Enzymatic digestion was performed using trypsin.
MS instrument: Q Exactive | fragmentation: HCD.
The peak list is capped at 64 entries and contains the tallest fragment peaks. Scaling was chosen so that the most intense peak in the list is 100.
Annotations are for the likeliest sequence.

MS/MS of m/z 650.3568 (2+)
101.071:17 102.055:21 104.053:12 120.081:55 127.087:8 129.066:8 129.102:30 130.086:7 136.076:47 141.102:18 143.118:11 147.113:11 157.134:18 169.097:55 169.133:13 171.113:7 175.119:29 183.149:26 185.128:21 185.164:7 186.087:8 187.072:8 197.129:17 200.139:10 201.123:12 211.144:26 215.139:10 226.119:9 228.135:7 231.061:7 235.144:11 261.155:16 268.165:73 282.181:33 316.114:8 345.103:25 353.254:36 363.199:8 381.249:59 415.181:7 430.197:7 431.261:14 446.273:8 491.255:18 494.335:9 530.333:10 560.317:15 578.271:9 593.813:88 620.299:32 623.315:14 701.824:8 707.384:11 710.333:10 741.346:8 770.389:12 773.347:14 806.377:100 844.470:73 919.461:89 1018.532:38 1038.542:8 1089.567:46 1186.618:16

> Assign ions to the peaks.
- y1 +R, 175.119
- y3 +ST, 363.199
- y4 +Q, 491.255
- y5 +E, 620.299
- y6 +W, 806.377
- y7 +I, 919.461
- y8 +V, 1018.532
- y9 +A, 1089.567
- y10 +P, 1186.618
- y10^2+, 593.813
- b2 +IP, 211.144
- b3 +A, 282.181
- b4 +V, 381.249
- b5 +I, 494.335
- a2, 183.149
- a4, 353.254
- internal PA-CO, 141.102
- internal AV-CO, 143.118
- internal PA, 169.097
- internal AV, 171.113
- internal PAV, 268.165
- immonium Q, 101.071
- immonium E, 102.055

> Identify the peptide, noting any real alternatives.
IPAVIWEQSTR (99%)

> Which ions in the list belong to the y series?
y1, y3, y4, y5, y6, y7, y8, y9 and y10.